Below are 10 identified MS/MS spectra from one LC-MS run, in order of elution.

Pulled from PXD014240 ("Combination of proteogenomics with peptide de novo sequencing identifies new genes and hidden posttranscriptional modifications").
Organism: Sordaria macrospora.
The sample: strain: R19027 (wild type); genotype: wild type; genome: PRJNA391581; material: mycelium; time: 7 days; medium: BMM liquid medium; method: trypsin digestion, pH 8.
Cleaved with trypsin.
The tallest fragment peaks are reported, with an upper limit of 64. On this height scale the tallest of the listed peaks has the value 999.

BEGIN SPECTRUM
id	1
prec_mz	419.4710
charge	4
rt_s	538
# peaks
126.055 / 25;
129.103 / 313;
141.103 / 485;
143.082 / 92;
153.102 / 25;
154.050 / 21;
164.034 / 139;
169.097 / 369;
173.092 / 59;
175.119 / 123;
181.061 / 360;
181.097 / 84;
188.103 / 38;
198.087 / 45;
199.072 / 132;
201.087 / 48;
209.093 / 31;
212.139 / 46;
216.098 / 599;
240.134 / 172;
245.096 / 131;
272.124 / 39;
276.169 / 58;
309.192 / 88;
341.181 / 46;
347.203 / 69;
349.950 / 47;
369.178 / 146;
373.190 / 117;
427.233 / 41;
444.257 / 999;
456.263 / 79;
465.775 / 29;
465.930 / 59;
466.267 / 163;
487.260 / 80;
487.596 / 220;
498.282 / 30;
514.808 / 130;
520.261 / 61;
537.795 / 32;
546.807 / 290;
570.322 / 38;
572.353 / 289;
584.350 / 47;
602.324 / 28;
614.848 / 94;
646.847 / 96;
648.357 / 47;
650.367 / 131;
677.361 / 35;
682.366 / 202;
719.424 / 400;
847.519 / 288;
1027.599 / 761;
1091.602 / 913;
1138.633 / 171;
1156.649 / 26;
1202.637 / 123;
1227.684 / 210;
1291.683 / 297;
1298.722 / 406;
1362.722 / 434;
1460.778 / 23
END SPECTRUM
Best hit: SQPAAEPM[Oxidation]KFKPATR
Probability correct: 0.99
Peak annotations: {"int PA-CO": 141.10, "int AA": 143.08, "int PA": 169.10, "int AT": 173.09, "y1": 175.12, "a2": 188.10, "b2-H2O": 198.09, "b2-NH3": 199.07, "int AE": 201.09, "b2": 216.10, "int PAA": 240.13, "int PM[Oxidation]": 245.10, "int AAE": 272.12, "y2": 276.17, "y3": 347.20, "int PAAE": 369.18, "int PM[Oxidation]K": 373.19, "y4-NH3": 427.23, "y4": 444.26, "y13^3": 487.26, "int PM[Oxidation]KF": 520.26, "y9-NH3^2": 537.80, "y5": 572.35, "int PM[Oxidation]KFK": 648.36, "y6": 719.42, "y7": 847.52, "y9-CH4SO": 1027.60, "y9": 1091.60, "y10-CH4SO": 1156.65, "y10-H2O": 1202.64, "y11-CH4SO": 1227.68, "y11": 1291.68, "y12-CH4SO": 1298.72, "y12": 1362.72}

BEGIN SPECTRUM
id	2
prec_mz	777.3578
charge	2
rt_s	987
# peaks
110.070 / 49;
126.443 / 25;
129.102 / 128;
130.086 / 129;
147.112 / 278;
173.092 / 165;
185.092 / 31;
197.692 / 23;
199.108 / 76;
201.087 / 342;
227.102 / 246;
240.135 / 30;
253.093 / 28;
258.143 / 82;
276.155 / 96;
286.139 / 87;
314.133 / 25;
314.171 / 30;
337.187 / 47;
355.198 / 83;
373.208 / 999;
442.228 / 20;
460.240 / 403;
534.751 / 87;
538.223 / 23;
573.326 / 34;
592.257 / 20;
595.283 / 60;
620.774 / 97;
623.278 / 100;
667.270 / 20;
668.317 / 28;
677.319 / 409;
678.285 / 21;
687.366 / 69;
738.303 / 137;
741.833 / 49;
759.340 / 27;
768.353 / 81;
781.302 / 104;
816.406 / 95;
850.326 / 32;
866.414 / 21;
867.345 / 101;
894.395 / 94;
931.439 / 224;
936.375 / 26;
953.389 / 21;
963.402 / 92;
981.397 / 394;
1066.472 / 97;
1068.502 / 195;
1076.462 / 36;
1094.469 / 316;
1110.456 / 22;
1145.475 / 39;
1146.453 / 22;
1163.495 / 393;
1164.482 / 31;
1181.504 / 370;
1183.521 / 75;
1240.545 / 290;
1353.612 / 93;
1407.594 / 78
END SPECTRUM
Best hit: AELGDHDENISPEK
Probability correct: 0.99
Peak annotations: {"immonium H": 110.07, "y1-H2O": 129.10, "y1-NH3": 130.09, "y1": 147.11, "a2": 173.09, "int SP": 185.09, "int PE-CO": 199.11, "b2": 201.09, "int PE": 227.10, "int DH": 253.09, "y2-H2O": 258.14, "y2": 276.16, "int LGD": 286.14, "int SPE": 314.13, "b3": 314.17, "y3-H2O": 355.20, "y3": 373.21, "y4-H2O": 442.23, "y4": 460.24, "y9^2": 534.75, "y5": 573.33, "a6": 595.28, "y11^2": 620.77, "b6": 623.28, "y12-H2O^2": 668.32, "y12^2": 677.32, "y6": 687.37, "b7": 738.30, "y13^2": 741.83, "parent-H2O^2": 768.35, "y7": 816.41, "b8": 867.35, "y8": 931.44, "a9": 953.39, "b9": 981.40, "a10": 1066.47, "y9": 1068.50, "b10-H2O": 1076.46, "b10": 1094.47, "b11-H2O": 1163.50, "b11-NH3": 1164.48, "b11": 1181.50, "y10": 1183.52, "y11": 1240.55, "b13": 1407.59}

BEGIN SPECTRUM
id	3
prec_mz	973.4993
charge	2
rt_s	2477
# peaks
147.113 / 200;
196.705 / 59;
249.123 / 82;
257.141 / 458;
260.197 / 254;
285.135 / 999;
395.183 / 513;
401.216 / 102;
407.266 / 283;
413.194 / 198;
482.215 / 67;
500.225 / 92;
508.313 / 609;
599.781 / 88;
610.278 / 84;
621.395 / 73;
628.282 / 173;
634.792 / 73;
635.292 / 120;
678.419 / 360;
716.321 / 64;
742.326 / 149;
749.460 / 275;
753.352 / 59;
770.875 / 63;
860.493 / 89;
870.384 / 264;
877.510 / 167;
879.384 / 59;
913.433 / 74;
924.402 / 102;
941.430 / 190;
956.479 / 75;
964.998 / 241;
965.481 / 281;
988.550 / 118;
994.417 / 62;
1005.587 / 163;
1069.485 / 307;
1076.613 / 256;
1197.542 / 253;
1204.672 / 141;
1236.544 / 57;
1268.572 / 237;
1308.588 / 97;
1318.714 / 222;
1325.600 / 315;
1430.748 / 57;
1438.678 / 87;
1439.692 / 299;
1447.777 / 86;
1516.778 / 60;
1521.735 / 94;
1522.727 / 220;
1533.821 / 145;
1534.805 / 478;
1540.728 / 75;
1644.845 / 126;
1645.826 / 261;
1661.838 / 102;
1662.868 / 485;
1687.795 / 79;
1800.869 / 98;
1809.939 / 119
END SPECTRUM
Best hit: HFQSQNQAQQAGITFLK
Probability correct: 0.99
Peak annotations: {"y1": 147.11, "int TF": 249.12, "a2": 257.14, "y2": 260.20, "b2": 285.14, "b3-H2O": 395.18, "y3": 407.27, "b3": 413.19, "b4-H2O": 482.22, "b4": 500.23, "y4": 508.31, "b5-H2O": 610.28, "y5": 621.40, "b5": 628.28, "b11^2": 634.79, "y6": 678.42, "b6": 742.33, "y7": 749.46, "y8-NH3": 860.49, "b7": 870.38, "y8": 877.51, "a8": 913.43, "b8-NH3": 924.40, "b8": 941.43, "parent-NH3^2": 965.00, "y9-NH3": 988.55, "y9": 1005.59, "b9": 1069.49, "y10": 1076.61, "b10": 1197.54, "y11": 1204.67, "b11": 1268.57, "b12-NH3": 1308.59, "y12": 1318.71, "b12": 1325.60, "b13": 1438.68, "y14-NH3": 1516.78, "b14-H2O": 1521.74, "y14": 1533.82, "y15-NH3": 1644.85}

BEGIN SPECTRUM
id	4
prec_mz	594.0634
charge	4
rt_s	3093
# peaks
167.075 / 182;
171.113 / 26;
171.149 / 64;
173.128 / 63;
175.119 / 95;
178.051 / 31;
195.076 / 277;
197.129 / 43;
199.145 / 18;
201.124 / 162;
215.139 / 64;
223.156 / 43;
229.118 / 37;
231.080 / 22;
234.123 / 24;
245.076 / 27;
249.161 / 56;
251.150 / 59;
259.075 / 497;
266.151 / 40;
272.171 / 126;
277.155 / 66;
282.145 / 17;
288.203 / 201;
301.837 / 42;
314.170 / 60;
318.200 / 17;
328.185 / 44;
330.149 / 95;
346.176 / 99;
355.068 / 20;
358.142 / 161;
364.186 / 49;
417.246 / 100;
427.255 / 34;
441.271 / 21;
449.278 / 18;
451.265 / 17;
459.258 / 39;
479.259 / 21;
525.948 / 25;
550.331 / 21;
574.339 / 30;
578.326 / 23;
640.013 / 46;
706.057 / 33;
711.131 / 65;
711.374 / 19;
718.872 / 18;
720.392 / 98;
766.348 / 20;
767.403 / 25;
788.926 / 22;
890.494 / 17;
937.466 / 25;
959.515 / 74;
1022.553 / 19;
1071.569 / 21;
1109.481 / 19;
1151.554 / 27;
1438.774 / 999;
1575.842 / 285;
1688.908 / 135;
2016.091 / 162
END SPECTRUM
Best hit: [Gln->pyro-Glu]-QM[Oxidation]VVDILHPNRPNISKDELR
Probability correct: 0.90
Peak annotations: {"int VV-CO": 171.15, "int IS-CO": 173.13, "y1": 175.12, "b2-CH4SO": 195.08, "int VV": 199.15, "int IS": 201.12, "int LH-CO": 223.16, "int DI": 229.12, "a2": 231.08, "int DE": 245.08, "int LH": 251.15, "b2": 259.08, "y2": 288.20, "int VVD": 314.17, "int VDI": 328.19, "a3": 330.15, "int M[Oxidation]VV": 346.18, "b3": 358.14, "y3": 417.25, "int VVDI": 427.26, "int VDIL": 441.27, "int DILH": 479.26, "y13^3": 525.95, "y12-NH3^2": 711.37, "y9": 1071.57, "y12": 1438.77, "y13": 1575.84, "y14": 1688.91, "y17": 2016.09}

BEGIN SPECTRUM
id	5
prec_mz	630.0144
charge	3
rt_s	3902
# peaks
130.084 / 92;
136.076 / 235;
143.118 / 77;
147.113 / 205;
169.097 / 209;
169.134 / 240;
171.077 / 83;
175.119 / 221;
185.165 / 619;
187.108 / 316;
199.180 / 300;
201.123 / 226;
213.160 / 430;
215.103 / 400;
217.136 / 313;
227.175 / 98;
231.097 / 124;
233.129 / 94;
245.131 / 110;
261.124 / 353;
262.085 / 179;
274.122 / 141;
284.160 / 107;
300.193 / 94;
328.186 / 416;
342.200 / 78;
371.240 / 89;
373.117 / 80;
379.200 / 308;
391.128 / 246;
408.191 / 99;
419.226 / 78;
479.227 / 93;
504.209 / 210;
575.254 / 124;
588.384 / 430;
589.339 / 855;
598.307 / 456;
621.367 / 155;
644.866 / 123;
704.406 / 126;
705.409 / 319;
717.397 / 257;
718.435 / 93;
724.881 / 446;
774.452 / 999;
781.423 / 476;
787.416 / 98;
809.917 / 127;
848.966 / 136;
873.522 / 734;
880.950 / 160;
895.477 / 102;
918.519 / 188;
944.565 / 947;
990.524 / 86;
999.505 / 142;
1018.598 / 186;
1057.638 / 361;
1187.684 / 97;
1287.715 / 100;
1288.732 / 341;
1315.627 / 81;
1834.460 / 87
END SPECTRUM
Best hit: VDILC[Carbamidomethyl]TELAVGKPITMK
Probability correct: 0.99
Peak annotations: {"y1-NH3": 130.08, "y1": 147.11, "a2": 187.11, "b2": 215.10, "y2-NH3": 261.12, "a3": 300.19, "b3": 328.19, "int DIL": 342.20, "int C[Carbamidomethyl]TE-H2O": 373.12, "y3": 379.20, "int C[Carbamidomethyl]TE": 391.13, "int LC[Carbamidomethyl]TE": 504.21, "y5": 589.34, "y7": 774.45, "y8": 873.52, "y9": 944.57, "y10": 1057.64, "y12": 1287.72}

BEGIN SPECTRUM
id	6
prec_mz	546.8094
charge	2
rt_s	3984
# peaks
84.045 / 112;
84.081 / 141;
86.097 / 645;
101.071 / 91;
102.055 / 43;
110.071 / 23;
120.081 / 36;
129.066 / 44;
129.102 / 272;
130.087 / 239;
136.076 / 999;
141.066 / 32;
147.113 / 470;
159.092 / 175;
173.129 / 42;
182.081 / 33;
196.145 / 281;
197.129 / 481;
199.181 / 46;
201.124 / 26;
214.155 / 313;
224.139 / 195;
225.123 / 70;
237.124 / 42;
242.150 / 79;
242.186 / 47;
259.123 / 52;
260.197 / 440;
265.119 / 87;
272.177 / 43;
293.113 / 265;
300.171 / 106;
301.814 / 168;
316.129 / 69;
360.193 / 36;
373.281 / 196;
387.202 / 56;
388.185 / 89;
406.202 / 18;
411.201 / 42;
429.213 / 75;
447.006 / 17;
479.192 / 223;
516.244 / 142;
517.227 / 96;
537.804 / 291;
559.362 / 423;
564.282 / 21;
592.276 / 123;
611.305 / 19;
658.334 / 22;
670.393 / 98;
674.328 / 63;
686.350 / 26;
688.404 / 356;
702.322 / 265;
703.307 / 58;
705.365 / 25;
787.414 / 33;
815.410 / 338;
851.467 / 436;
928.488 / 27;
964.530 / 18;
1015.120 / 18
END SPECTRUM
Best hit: QLYEWLLK
Probability correct: 0.99
Peak annotations: {"immonium E-H2O": 84.05, "immonium K-NH3": 84.08, "immonium L/I": 86.10, "a1": 101.07, "immonium E": 102.06, "y1-H2O": 129.10, "y1-NH3": 130.09, "immonium Y": 136.08, "y1": 147.11, "immonium W": 159.09, "a2": 214.16, "b2-H2O": 224.14, "b2-NH3": 225.12, "b2": 242.15, "y2-H2O": 242.19, "y2": 260.20, "int YE-CO": 265.12, "int WL-CO": 272.18, "int YE": 293.11, "int WL": 300.17, "int EW": 316.13, "y3": 373.28, "b3-H2O": 387.20, "b3-NH3": 388.19, "int EWL-H2O": 411.20, "int EWL": 429.21, "int YEW": 479.19, "b4-H2O": 516.24, "b4-NH3": 517.23, "parent-H2O^2": 537.80, "y4": 559.36, "int LYEW": 592.28, "y5-H2O": 670.39, "y5": 688.40, "b5-H2O": 702.32, "b5-NH3": 703.31, "b6-H2O": 815.41, "y6": 851.47, "b7-H2O": 928.49}

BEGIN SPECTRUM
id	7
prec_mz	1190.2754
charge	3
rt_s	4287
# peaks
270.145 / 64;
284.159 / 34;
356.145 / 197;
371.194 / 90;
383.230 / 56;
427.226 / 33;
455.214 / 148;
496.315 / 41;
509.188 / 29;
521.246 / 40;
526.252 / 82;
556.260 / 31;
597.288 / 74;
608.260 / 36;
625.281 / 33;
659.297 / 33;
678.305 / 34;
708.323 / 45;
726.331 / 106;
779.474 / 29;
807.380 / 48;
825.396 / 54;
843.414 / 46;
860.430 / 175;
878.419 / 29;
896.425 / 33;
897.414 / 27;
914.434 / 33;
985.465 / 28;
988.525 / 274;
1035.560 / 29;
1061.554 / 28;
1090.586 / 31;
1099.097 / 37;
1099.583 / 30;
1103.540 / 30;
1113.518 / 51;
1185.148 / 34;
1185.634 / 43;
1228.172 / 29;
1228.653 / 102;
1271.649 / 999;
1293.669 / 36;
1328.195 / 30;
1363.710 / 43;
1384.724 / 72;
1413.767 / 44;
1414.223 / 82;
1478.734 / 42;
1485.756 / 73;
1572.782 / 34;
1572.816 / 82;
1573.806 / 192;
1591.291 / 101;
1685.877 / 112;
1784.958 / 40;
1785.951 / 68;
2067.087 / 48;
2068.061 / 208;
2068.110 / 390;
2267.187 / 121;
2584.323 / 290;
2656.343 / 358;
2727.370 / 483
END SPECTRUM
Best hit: SLSTPEEVAAESTAQPSVVISTIPADKPIEQSMR
Probability correct: 0.90
Peak annotations: {"b3-H2O": 270.15, "int PSV": 284.16, "int PEE": 356.15, "b4-H2O": 371.19, "int PSVV": 383.23, "int PEEV": 455.21, "int PSVVI": 496.32, "y4": 521.25, "int PEEVA": 526.25, "b6-H2O": 597.29, "b7-H2O": 726.33, "b8-H2O": 825.40, "b8": 843.41, "y7": 860.43, "b9-H2O": 896.43, "b9": 914.43, "b10": 985.47, "y8": 988.53, "y9": 1103.54, "y11": 1271.65, "y25^2": 1328.20, "y26^2": 1363.71, "y12": 1384.72, "y13": 1485.76, "y14": 1572.82, "y15": 1685.88, "y16": 1784.96, "y16 M+1": 1785.95, "y19": 2068.11, "y21": 2267.19, "y24": 2584.32}

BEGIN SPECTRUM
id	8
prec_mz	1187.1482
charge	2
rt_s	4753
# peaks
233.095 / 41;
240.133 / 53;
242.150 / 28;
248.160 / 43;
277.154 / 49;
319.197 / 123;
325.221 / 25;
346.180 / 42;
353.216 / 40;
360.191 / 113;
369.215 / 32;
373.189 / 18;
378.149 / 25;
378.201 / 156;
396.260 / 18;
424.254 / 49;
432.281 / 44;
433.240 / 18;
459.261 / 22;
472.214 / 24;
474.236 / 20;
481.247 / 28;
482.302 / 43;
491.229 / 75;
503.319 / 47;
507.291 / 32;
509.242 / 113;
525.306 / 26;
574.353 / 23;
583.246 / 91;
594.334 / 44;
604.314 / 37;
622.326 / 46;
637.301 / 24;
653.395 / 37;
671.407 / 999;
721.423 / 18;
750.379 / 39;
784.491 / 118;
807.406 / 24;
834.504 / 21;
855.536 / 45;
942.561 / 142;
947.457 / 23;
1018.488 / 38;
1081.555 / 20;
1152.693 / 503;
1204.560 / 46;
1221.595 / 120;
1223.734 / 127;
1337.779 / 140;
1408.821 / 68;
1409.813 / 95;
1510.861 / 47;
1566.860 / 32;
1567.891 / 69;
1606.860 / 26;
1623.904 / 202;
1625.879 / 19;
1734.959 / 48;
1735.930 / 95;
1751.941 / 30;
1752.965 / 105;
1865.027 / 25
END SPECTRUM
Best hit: LYTMIQGGTANAPISAIPAAIATK
Probability correct: 0.99
Peak annotations: {"int TM": 233.10, "int PAA": 240.13, "int IQ": 242.15, "y2": 248.16, "b2": 277.15, "y3": 319.20, "int TMI": 346.18, "int AIPA": 353.22, "b3-H2O": 360.19, "int APIS": 369.22, "int MIQ": 373.19, "b3": 378.20, "int PAAIA": 424.25, "y4": 432.28, "int TMIQ": 474.24, "a4": 481.25, "b4-H2O": 491.23, "y5": 503.32, "b4": 509.24, "int PAAIAT": 525.31, "y6": 574.35, "a5": 594.33, "b5-H2O": 604.31, "b5": 622.33, "y7-H2O": 653.40, "y7": 671.41, "b6": 750.38, "y8": 784.49, "b7": 807.41, "y9": 855.54, "y10": 942.56, "b9-H2O": 947.46, "y12": 1152.69, "b12-NH3": 1204.56, "b12": 1221.60, "y13": 1223.73, "y14": 1337.78, "y15": 1408.82, "y15 M+1": 1409.81, "y18": 1623.90}

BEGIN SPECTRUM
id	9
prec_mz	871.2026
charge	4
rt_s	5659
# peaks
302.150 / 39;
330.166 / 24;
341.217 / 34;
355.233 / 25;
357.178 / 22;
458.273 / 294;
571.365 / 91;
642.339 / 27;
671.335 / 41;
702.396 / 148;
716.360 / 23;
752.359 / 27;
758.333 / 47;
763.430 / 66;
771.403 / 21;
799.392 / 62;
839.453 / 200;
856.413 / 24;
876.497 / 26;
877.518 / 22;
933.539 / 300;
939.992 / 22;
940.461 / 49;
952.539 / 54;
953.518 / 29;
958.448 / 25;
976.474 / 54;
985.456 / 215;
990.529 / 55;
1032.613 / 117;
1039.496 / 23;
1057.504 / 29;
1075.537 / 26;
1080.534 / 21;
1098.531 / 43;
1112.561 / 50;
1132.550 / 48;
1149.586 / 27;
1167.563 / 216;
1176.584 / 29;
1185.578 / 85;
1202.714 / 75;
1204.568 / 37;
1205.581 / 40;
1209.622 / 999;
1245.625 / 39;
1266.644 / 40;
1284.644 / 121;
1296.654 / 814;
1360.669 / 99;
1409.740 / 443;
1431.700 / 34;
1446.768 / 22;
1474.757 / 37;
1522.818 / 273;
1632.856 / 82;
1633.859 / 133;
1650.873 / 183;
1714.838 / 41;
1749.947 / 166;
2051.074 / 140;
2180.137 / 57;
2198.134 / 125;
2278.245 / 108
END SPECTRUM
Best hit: NLKEGEQGELSVFATEVQLLSPC[Carbamidomethyl]LHMLPSVR
Probability correct: 0.98
Peak annotations: {"int ELS": 330.17, "int VQL": 341.22, "int QLL": 355.23, "int EVQ": 357.18, "y4": 458.27, "b6": 671.34, "y6": 702.40, "b13^2": 716.36, "int PC[Carbamidomethyl]LHML": 752.36, "a7": 771.40, "b7": 799.39, "y7": 839.45, "b8": 856.41, "y16^2": 939.99, "y8": 952.54, "b9": 985.46, "y17^2": 990.53, "b10-H2O": 1080.53, "b10": 1098.53, "y9": 1112.56, "b11-H2O": 1167.56, "b11": 1185.58, "y10": 1209.62, "b12-H2O": 1266.64, "b12": 1284.64, "y11": 1296.65, "y12": 1409.74, "b13": 1431.70, "y13": 1522.82, "y14-H2O": 1632.86, "y14-NH3": 1633.86, "y14": 1650.87, "b16-H2O": 1714.84, "y15": 1749.95, "y18": 2051.07, "y19-H2O": 2180.14, "y19": 2198.13}

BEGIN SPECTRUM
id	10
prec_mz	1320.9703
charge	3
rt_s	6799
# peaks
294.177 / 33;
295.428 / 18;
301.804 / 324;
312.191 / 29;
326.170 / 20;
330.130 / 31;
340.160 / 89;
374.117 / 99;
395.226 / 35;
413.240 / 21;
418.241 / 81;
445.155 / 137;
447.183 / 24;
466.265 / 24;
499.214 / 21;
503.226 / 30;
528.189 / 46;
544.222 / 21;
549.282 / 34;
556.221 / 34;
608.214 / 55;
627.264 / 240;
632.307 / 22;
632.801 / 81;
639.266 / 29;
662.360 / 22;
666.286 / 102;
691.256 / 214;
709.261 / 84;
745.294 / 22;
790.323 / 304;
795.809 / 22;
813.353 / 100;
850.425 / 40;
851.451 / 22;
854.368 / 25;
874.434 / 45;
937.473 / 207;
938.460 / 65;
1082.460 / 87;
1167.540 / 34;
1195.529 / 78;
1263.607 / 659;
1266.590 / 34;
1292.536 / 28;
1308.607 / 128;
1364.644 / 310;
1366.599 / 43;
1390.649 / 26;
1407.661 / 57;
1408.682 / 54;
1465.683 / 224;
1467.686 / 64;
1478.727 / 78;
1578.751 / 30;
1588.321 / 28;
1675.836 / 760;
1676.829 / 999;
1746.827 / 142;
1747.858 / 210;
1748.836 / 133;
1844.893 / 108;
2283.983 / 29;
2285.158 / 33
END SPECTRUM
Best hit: DEEAYTVPNQYYFGPDLIVAPITTPNDSSTLMGSVR
Probability correct: 0.90
Peak annotations: {"int PIT-H2O": 294.18, "int PIT": 312.19, "int PDL": 326.17, "int EEA": 330.13, "int PNQ": 340.16, "b3": 374.12, "int PITT": 413.24, "y4": 418.24, "b4": 445.16, "int PNQY": 503.23, "y5": 549.28, "b5": 608.21, "y12^2": 632.31, "y6": 662.36, "int PNQYY": 666.29, "b6-H2O": 691.26, "b6": 709.26, "b7-H2O": 790.32, "int PNQYYF": 813.35, "y9": 937.47, "y12": 1263.61, "b11-H2O": 1292.54, "y13": 1364.64, "y14": 1465.68, "y15": 1578.75, "y16": 1675.84, "y16 M+1": 1676.83}